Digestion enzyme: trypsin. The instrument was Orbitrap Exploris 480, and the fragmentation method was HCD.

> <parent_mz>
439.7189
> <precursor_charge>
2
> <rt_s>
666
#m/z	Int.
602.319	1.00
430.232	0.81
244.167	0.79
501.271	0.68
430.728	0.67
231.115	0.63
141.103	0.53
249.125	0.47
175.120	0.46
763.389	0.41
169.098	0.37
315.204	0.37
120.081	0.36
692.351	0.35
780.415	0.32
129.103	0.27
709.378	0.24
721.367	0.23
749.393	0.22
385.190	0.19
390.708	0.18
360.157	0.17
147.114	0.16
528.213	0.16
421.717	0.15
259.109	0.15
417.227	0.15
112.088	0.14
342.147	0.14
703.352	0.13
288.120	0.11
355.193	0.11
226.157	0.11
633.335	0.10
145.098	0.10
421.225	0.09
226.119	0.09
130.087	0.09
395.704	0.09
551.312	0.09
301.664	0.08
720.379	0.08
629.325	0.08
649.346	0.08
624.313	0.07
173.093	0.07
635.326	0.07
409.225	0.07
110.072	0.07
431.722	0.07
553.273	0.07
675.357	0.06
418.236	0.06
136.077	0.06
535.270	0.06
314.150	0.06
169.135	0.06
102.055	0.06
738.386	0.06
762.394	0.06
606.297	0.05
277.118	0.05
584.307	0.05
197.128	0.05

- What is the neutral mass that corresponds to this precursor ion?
  The neutral mass is 877.423 Da, from (m/z − 1.00728) × 2.

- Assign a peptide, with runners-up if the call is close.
  EFTADAPK [near certain]

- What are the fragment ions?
  y1 147.114
y2 244.167
y3 315.204
y4 430.232
y5 501.271
y6 602.319
y6++ 301.664
y7 749.393
b2 277.118
y1-H2O 129.103
y1-NH3 130.087
y2-H2O 226.157
y6-H2O 584.307
b2-H2O 259.109
b3-H2O 360.157
a1 102.055
a2 249.125
int. AP-CO 141.103
int. TA-CO 145.098
int. AP 169.098
int. TA 173.093
int. TAD 288.120
imm F 120.081

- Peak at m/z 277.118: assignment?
  Peak at m/z 277.118, assigned b2: the first 2 residues (EF), charge 1+.